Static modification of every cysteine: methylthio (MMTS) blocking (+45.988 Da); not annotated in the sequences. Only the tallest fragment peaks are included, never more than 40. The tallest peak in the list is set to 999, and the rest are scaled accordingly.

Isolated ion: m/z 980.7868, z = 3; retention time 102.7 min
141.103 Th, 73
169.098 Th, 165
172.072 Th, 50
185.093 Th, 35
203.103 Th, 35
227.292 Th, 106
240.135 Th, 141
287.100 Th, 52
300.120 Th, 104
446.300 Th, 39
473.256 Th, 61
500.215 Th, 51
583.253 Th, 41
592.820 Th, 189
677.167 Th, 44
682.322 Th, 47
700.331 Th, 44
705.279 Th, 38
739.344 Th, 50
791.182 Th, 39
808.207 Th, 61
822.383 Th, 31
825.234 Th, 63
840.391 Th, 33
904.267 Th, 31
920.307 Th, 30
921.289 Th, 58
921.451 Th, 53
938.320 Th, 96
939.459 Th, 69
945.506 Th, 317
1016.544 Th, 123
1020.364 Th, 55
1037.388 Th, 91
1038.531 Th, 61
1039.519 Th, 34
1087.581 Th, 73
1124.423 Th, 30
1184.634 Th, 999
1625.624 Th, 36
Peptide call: NGDCSNGMIVSTTTESIPAAPSWETVVK
P(correct): 90%
Other contenders: -
Modifications: only the fixed ones; Intensity explained: 80%; Cleavages seen: 11 of 27; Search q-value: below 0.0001; Observed mass: 2939.339 Da
Identified fragments: 446.30 is y4; 945.51 is y8; 473.26 is y8(2+); 1016.54 is y9; 1087.58 is y10; 1184.63 is y11; 592.82 is y11(2+); 172.07 is b2; 287.10 is b3; 825.23 is b8; 938.32 is b9; 1037.39 is b10; 1124.42 is b11; 677.17 is b7-NH3; 808.21 is b8-NH3; 920.31 is b9-H2O; 921.29 is b9-NH3; 1020.36 is b10-NH3; 1625.62 is b16-H2O; 141.10 is int. PA-CO; 169.10 is int. PA; 185.09 is int. PS; 203.10 is int. TT; 240.14 is int. PAA; 500.22 is int. PSWE; 700.33 is int. PSWETV

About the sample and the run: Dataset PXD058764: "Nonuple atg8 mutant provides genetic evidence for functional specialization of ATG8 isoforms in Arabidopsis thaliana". This one is from Arabidopsis thaliana. The digesting enzyme was trypsin. Fragmentation: HCD; instrument: Orbitrap Exploris 480.